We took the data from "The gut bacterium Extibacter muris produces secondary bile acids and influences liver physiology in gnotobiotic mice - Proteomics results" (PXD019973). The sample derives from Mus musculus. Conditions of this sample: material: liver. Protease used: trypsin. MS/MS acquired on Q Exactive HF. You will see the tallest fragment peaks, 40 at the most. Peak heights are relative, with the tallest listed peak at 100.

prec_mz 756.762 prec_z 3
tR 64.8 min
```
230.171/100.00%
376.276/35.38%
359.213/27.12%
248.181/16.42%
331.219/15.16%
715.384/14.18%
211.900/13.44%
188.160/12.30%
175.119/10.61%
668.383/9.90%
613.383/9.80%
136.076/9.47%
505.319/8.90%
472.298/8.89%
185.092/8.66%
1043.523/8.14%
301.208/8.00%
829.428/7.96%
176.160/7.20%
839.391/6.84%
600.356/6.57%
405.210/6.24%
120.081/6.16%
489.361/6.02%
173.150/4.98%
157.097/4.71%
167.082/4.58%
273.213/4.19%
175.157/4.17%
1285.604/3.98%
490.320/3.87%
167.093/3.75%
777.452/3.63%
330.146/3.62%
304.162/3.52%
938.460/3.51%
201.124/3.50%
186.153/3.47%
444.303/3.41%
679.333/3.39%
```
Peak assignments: 376.276: y1 +K[+229.1629] | 505.319: y2 +E | 668.383: y3 +Y | 613.383: y6²⁺ +VTK[+229.1629] | 777.452: y9²⁺ +NVD | 359.213: b1 +[+229.1629]-E | 472.298: b2 +L | 600.356: b3 +Q | 715.384: b4 +D | 829.428: b5 +N | 1043.523: b7 +VD | 331.219: a1 | 444.303: a2 | 136.076: imm Y | 230.171: intact tag
Candidate: [+229.1629]-ELQDNVDVTK[+229.1629]YEK[+229.1629] 99%
PTMs: a TMT 6/10/11-plex tag on the N-terminus, a TMT 6/10/11-plex tag on K10 and a TMT 6/10/11-plex tag on K13 | Chemical formula: C92[13C]12H169N20[15N]3O32 | Theoretical neutral mass: 2267.2618 Da | Explained intensity: 63% | Backbone bonds with an ion: 9 of 12 | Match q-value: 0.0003 | From protein: Solute carrier organic anion transporter family member 1A1 (Slco1a1, Q9QXZ6) | Residues: 274-286 | Taxon: Mus musculus | Stretches of unproven order: V6-D7, V8-K10